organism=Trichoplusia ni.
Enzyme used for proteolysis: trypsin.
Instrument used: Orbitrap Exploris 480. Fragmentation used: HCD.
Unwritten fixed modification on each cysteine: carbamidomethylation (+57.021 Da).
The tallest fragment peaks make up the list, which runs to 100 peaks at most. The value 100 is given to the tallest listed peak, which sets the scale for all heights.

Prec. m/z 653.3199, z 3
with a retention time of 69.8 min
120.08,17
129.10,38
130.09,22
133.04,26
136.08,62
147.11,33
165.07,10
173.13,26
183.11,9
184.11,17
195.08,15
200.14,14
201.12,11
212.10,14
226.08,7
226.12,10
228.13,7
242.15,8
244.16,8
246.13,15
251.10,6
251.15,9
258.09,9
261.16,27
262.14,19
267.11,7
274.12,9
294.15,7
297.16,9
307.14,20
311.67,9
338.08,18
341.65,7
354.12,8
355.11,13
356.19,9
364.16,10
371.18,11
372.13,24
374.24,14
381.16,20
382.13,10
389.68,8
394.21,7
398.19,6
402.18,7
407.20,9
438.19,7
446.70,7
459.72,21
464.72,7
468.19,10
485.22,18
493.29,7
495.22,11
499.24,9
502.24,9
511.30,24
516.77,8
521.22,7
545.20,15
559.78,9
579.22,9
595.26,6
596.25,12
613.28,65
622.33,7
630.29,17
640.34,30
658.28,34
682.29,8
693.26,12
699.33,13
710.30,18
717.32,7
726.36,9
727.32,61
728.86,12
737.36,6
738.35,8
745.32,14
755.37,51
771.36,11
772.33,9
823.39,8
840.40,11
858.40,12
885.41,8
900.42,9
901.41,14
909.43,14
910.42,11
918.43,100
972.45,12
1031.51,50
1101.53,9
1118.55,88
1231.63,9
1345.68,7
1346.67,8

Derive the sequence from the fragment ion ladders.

Precursor m/z 653.3199 at 3+ works out to 1956.938 Da neutral mass.

Reading the y ions from the C-terminus, with water plus a proton (19.018) as the start:
y1 147.11: +128.09 = K
y2 261.16: +114.05 = N
y3 374.24: +113.08 = L/I
y4 511.30: +137.06 = H
y5 640.34: +129.04 = E
y6 755.37: +115.03 = D
y7 918.43: +163.06 = Y
y8 1031.51: +113.08 = L/I
y9 1118.55: +87.04 = S
y10 1231.63: +113.08 = L/I
y11 1345.68: +114.05 = N
From the last y ion to the whole peptide (MH+): 612.27 = a gap (residues unknown)

b series, read from the N-terminus, beginning at a proton (1.007):
b2 212.10: +211.09 = a gap consistent with N + P
b3 372.13: +160.03 = C(+57.02)
b4 485.22: +113.09 = L/I
b5 613.28: +128.06 = Q
b6 727.32: +114.04 = N
b7 840.40: +113.08 = L/I

Reading, N- to C-terminus: <211.09>CLQNLSLYDEHLNK (unresolved stretches are given as masses). Mass does not tell L from I, so L stands for either.

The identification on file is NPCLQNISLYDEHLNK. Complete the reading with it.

NP accounts for the 211.09 gap (calc. 211.096).
Total: 1956.936 Da calculated, 1956.938 Da from the precursor.

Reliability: 0.85
Runners-up: PNCLQNISLYDEHLNK, 0.10
What each peak is under the best match: y7 at 918.43, y9 at 1118.55, b5 at 613.28, immonium Y at 136.08, b6 at 727.32, y6 at 755.37, y8 at 1031.51, y1-H2O at 129.10, y1 at 147.11, y5 at 640.34, y2 at 261.16, immonium C(cam) at 133.04, IS-CO internal at 173.13, b3 at 372.13, y4 at 511.30, y1-NH3 at 130.09, y7^2 at 459.72, b6-NH3 at 710.30, b4 at 485.22, a2 at 184.11, CL-CO internal at 246.13, YDEH internal at 545.20, b2-NH3 at 195.08, NI-CO internal at 200.14, b2 at 212.10, y3 at 374.24, y7-NH3 at 901.41, b8-H2O at 909.43, b3-NH3 at 355.11, a6 at 699.33, y12-NH3^2 at 728.86, b5-NH3 at 596.25, IS internal at 201.12, b7 at 840.40, DEHL internal at 495.22, PCL internal at 371.18, b4-NH3 at 468.19, DEH internal at 382.13, y10 at 1231.63, IS-H2O internal at 183.11, y7-H2O at 900.42, PC internal at 258.09, PCLQ internal at 499.24, LQN internal at 356.19, PCLQNI internal at 726.36, HL internal at 251.15, CL internal at 274.12, y9-NH3 at 1101.53, y5-H2O^2 at 311.67, y9^2 at 559.78, b3-H2O at 354.12, LQ internal at 242.15, y11 13C at 1346.67, CLQ internal at 402.18, NI internal at 228.13, EH internal at 267.11, y4-H2O at 493.29, y11 at 1345.68, y5-H2O at 622.33, b5-H2O at 595.26